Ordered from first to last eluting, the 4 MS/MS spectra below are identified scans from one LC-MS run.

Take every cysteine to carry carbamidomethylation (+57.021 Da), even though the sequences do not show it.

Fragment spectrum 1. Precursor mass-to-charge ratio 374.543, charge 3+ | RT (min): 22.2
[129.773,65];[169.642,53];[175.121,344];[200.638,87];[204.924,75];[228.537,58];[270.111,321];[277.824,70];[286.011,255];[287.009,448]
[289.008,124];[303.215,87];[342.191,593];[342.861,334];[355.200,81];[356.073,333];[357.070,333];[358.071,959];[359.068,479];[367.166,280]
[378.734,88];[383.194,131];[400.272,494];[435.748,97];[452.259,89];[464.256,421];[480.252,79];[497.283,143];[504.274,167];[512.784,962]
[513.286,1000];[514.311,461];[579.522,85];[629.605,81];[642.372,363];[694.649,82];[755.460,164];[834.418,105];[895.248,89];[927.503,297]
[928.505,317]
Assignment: PPGDLQNPKR - 99%
Bonds covered: 9 of 9; Protein: DNA fragmentation factor subunit alpha (DFFA, O00273); Species: Homo sapiens; Precursor neutral mass: 1120.607 Da
Matched peaks:
[129.773,65] (none);[169.642,53] (none);[175.121,344] (y1);[200.638,87] (y3^2);[204.924,75] (none);[228.537,58] (none);[270.111,321] (int PGD);[277.824,70] (none);[286.011,255] (none);[287.009,448] (none)
[289.008,124] (none);[303.215,87] (y2);[342.191,593] (y9^3);[342.861,334] (none);[355.200,81] (none);[356.073,333] (none);[357.070,333] (none);[358.071,959] (none);[359.068,479] (none);[367.166,280] (b4)
[378.734,88] (none);[383.194,131] (int PGDL);[400.272,494] (y3);[435.748,97] (y7^2);[452.259,89] (none);[464.256,421] (y8^2);[480.252,79] (b5);[497.283,143] (y4-17);[504.274,167] (y9-17^2);[512.784,962] (y9^2)
[513.286,1000] (y9^2+i);[514.311,461] (y4);[579.522,85] (none);[629.605,81] (none);[642.372,363] (y5);[694.649,82] (none);[755.460,164] (y6);[834.418,105] (none);[895.248,89] (none);[927.503,297] (y8)
[928.505,317] (y8+i)

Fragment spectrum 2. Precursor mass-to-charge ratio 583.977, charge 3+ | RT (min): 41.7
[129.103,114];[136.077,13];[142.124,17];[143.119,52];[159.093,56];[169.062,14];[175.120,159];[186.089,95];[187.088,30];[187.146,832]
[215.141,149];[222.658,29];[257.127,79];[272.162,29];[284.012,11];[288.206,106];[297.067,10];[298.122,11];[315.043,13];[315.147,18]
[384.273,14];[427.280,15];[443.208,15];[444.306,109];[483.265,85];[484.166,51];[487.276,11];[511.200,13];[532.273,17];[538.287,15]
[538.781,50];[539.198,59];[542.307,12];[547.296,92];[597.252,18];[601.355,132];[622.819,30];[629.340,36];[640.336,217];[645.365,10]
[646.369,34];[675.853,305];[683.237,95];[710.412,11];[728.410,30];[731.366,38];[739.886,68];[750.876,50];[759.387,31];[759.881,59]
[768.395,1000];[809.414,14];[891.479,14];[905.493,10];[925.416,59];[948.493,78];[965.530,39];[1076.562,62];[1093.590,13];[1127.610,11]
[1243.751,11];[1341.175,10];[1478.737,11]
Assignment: TLGQAWQGYVSDIRR - 99%
Bonds covered: 9 of 14; Protein: DNA fragmentation factor subunit beta (DFFB, O76075); Species: Homo sapiens; Precursor neutral mass: 1748.909 Da
Matched peaks:
[129.103,114] (none);[136.077,13] (Imm-Y);[142.124,17] (none);[143.119,52] (none);[159.093,56] (Imm-W);[169.062,14] (none);[175.120,159] (y1);[186.089,95] (int GQ);[187.088,30] (none);[187.146,832] (a2)
[215.141,149] (b2);[222.658,29] (y3^2);[257.127,79] (int GQA);[272.162,29] (b3);[284.012,11] (none);[288.206,106] (none);[297.067,10] (none);[298.122,11] (none);[315.043,13] (none);[315.147,18] (int WQ)
[384.273,14] (none);[427.280,15] (y3-17);[443.208,15] (int GQAW);[444.306,109] (y3);[483.265,85] (y8^2);[484.166,51] (none);[487.276,11] (none);[511.200,13] (none);[532.273,17] (none);[538.287,15] (y9-18^2)
[538.781,50] (y9-17^2);[539.198,59] (none);[542.307,12] (y4-17);[547.296,92] (y9^2);[597.252,18] (none);[601.355,132] (none);[622.819,30] (none);[629.340,36] (y5-17);[640.336,217] (y10^2);[645.365,10] (none)
[646.369,34] (y5);[675.853,305] (y11^2);[683.237,95] (none);[710.412,11] (none);[728.410,30] (y6-17);[731.366,38] (y12-17^2);[739.886,68] (y12^2);[750.876,50] (none);[759.387,31] (y13-18^2);[759.881,59] (y13-17^2)
[768.395,1000] (y13^2);[809.414,14] (none);[891.479,14] (y7-17);[905.493,10] (none);[925.416,59] (none);[948.493,78] (y8-17);[965.530,39] (y8);[1076.562,62] (y9-17);[1093.590,13] (y9);[1127.610,11] (none)
[1243.751,11] (none);[1341.175,10] (none);[1478.737,11] (none)

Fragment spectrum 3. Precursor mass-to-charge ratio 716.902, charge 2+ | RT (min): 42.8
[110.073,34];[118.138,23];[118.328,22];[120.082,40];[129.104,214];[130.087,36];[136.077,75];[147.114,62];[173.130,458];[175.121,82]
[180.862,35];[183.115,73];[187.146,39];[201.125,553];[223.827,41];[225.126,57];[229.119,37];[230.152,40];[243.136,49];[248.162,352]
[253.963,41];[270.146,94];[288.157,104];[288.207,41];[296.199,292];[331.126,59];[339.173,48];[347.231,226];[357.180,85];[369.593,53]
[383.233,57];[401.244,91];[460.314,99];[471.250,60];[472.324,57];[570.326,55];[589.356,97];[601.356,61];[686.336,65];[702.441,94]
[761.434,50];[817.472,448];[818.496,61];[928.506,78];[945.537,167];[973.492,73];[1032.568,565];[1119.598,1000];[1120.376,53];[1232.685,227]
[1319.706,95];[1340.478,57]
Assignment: LSLSSQDLELVTK - 99%
Bonds covered: 12 of 12; Protein: DNA fragmentation factor subunit alpha (DFFA, O00273); Species: Homo sapiens; Precursor neutral mass: 1431.789 Da
Matched peaks:
[110.073,34] (none);[118.138,23] (none);[118.328,22] (none);[120.082,40] (none);[129.104,214] (y1-18);[130.087,36] (y1-17);[136.077,75] (none);[147.114,62] (y1);[173.130,458] (a2);[175.121,82] (none)
[180.862,35] (none);[183.115,73] (b2-18);[187.146,39] (none);[201.125,553] (b2);[223.827,41] (none);[225.126,57] (int LE-18);[229.119,37] (int DL);[230.152,40] (y2-18);[243.136,49] (int LE);[248.162,352] (y2)
[253.963,41] (none);[270.146,94] (int SLS-18);[288.157,104] (int SLS);[288.207,41] (none);[296.199,292] (b3-18);[331.126,59] (int SQD);[339.173,48] (none);[347.231,226] (y3);[357.180,85] (int QDL);[369.593,53] (none)
[383.233,57] (b4-18);[401.244,91] (b4);[460.314,99] (y4);[471.250,60] (int DLEL);[472.324,57] (none);[570.326,55] (none);[589.356,97] (y5);[601.356,61] (none);[686.336,65] (none);[702.441,94] (y6)
[761.434,50] (none);[817.472,448] (y7);[818.496,61] (none);[928.506,78] (y8-17);[945.537,167] (y8);[973.492,73] (b9);[1032.568,565] (y9);[1119.598,1000] (y10);[1120.376,53] (none);[1232.685,227] (y11)
[1319.706,95] (y12);[1340.478,57] (none)

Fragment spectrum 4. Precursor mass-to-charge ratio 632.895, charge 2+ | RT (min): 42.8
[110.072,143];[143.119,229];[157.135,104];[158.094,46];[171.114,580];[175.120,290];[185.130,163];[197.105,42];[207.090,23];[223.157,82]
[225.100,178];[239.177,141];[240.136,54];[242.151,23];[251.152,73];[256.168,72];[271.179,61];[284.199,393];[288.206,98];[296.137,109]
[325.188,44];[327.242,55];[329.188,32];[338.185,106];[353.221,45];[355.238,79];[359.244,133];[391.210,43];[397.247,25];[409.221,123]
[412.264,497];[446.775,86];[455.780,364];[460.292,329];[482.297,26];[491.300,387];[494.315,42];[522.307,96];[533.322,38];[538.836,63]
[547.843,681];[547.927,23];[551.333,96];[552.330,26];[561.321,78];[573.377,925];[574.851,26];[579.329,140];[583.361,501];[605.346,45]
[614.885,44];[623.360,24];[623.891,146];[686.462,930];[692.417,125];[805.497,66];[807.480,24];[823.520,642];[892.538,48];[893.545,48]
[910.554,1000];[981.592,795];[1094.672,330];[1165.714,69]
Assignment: VALASHILTALR - 99%
Bonds covered: 11 of 11; Protein: DNA fragmentation factor subunit alpha (DFFA, O00273); Species: Homo sapiens; Precursor neutral mass: 1263.775 Da
Matched peaks:
[110.072,143] (Imm-H);[143.119,229] (a2);[157.135,104] (int AL-28);[158.094,46] (y1-17);[171.114,580] (b2);[175.120,290] (y1);[185.130,163] (int AL);[197.105,42] (int SH-28);[207.090,23] (int SH-18);[223.157,82] (int HI-28)
[225.100,178] (int SH);[239.177,141] (none);[240.136,54] (none);[242.151,23] (none);[251.152,73] (int HI);[256.168,72] (int ALA);[271.179,61] (y2-17);[284.199,393] (b3);[288.206,98] (y2);[296.137,109] (int ASH)
[325.188,44] (none);[327.242,55] (a4);[329.188,32] (none);[338.185,106] (int SHI);[353.221,45] (none);[355.238,79] (b4);[359.244,133] (y3);[391.210,43] (none);[397.247,25] (none);[409.221,123] (int LASH)
[412.264,497] (y7^2);[446.775,86] (y8-18^2);[455.780,364] (y8^2);[460.292,329] (y4);[482.297,26] (y9-18^2);[491.300,387] (y9^2);[494.315,42] (none);[522.307,96] (none);[533.322,38] (none);[538.836,63] (y10-18^2)
[547.843,681] (y10^2);[547.927,23] (none);[551.333,96] (a6);[552.330,26] (none);[561.321,78] (b6-18);[573.377,925] (y5);[574.851,26] (y11-17^2);[579.329,140] (b6);[583.361,501] (y11^2);[605.346,45] (none)
[614.885,44] (none);[623.360,24] (none);[623.891,146] (prec-18^2);[686.462,930] (y6);[692.417,125] (b7);[805.497,66] (b8);[807.480,24] (none);[823.520,642] (y7);[892.538,48] (y8-18);[893.545,48] (y8-18+i)
[910.554,1000] (y8);[981.592,795] (y9);[1094.672,330] (y10);[1165.714,69] (y11)

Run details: Sample species: Homo sapiens. The method of fragmentation was HCD.